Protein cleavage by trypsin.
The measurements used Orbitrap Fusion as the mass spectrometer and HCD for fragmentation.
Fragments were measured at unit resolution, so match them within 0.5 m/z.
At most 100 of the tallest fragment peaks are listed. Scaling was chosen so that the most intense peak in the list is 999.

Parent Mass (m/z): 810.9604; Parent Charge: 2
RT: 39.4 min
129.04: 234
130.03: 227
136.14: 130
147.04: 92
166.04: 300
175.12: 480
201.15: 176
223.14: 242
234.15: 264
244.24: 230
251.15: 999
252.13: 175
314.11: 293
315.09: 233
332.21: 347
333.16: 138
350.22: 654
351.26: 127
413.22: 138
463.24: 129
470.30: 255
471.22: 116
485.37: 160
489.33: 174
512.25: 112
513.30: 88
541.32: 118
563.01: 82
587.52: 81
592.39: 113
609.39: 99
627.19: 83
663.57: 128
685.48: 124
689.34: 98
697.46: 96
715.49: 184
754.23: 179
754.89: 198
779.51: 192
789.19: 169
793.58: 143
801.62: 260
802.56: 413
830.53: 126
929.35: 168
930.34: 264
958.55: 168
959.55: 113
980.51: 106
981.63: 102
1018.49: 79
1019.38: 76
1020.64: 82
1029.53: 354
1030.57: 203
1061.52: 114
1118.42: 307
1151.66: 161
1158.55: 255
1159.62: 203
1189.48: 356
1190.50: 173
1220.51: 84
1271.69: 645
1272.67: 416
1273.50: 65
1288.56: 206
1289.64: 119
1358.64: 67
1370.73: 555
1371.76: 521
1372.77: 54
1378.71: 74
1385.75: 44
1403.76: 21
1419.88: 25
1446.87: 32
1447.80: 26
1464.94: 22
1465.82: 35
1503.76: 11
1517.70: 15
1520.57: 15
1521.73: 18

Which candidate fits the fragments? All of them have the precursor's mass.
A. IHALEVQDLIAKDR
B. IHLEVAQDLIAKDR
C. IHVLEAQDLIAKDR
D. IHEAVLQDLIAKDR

Pick C, IHVLEAQDLIAKDR. Count of matched b and y ions: 12 for A, 14 for B, 18 for C and 12 for D.

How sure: confident, 99%
Identified fragments: y1 at 175.12; a2 at 223.14; b2 at 251.15; b3-H2O at 332.21; b3 at 350.22; b3+i at 351.26; b4 at 463.24; y4 at 489.33; b5 at 592.39; y6-H2O at 697.46; y6 at 715.49; y7 at 830.53; y8 at 958.55; y8+i at 959.55; y9 at 1029.53; y9+i at 1030.57; y10 at 1158.55; y10+i at 1159.62; y11 at 1271.69; y11+i at 1272.67; y12 at 1370.73; y12+i at 1371.76; b13 at 1446.87; b13+i at 1447.80